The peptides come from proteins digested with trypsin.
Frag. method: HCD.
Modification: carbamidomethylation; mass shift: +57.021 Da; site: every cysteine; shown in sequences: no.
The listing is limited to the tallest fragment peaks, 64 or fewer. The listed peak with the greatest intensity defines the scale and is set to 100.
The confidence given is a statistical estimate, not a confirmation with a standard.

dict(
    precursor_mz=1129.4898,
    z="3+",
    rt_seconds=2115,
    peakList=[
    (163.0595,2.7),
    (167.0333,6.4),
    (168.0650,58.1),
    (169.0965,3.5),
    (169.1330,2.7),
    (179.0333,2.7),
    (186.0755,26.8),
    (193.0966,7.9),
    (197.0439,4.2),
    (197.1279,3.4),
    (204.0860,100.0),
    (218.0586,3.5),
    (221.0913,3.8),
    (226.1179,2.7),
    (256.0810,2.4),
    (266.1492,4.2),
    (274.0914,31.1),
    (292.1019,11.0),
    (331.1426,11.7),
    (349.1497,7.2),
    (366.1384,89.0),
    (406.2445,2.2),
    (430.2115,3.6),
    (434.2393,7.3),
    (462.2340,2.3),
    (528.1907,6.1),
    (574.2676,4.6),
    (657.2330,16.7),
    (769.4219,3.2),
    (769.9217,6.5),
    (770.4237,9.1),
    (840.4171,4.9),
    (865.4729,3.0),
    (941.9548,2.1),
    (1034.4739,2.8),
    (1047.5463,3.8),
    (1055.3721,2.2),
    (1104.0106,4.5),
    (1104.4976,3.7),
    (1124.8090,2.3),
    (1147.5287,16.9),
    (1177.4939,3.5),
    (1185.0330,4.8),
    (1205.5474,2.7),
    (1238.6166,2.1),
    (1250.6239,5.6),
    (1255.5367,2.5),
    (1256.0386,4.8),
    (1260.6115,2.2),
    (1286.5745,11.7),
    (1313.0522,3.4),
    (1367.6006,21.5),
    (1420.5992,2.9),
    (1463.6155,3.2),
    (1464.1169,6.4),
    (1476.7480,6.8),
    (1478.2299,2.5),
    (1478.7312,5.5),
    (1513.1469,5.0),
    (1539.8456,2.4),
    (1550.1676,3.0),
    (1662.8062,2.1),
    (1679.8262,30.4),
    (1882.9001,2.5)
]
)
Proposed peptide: CGLVPVLAENYNK carrying about 1908 Da of N-glycan of unsettled composition, taking the precursor as the M+2 isotope peak (prob. 90%)
Peak annotations: 168.0650 HexNAc-2H2O; 169.1330 int(VP-CO); 186.0755 HexNAc-H2O; 197.1279 int(VP); 204.0860 HexNAc; 218.0586 b(2); 331.1426 b(3); 366.1384 HexHexNAc; 430.2115 b(4); 528.1907 Hex2HexNAc; 840.4171 Y1++; 941.9548 Y2++; 1047.5463 y(9); 1104.0106 Y4++; 1185.0330 Y5++; 1476.7480 Y0; 1679.8262 Y1; 1882.9001 Y2